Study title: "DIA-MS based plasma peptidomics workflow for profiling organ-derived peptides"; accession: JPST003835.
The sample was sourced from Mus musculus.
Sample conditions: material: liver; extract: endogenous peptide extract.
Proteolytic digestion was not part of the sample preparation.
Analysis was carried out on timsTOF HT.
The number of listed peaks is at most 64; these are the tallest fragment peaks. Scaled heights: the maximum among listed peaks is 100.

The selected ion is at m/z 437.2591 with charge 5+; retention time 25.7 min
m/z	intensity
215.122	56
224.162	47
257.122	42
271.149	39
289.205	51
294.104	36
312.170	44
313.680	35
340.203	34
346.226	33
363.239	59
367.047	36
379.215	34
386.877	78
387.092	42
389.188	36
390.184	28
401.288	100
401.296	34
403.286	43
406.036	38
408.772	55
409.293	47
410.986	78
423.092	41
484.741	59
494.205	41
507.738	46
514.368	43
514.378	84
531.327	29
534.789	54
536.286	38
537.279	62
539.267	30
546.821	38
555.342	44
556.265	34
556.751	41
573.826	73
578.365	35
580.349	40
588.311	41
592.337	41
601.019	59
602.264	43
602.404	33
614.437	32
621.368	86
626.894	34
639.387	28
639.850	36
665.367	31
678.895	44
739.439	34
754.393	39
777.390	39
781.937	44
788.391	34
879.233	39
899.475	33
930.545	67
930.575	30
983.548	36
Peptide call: HLIEKMFQPKNSKSLLLR
Posterior probability: 90%
Other possibilities: none
Mods: none | Elemental formula: C99H168N28O25S | Calculated mass: 2181.2456 Da | Precursor mass error: +6.2 ppm | Share of listed intensity explained: 14% | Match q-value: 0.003 | Protein match: Methylmalonyl-CoA mutase, mitochondrial (Mmut, P16332) | Protein positions: 329-346 | Organism: Mus musculus | Order not fixed by the main ion series: H1-K5, M6-F7, P9-K10, S12-S14, L16-R18
Ion assignments: y3 (401.29); y4 (514.37); y7^2 (408.77); y8 (930.58); y10^2 (578.37); b5 (621.37); b7 (899.48); b3-H2O (346.23)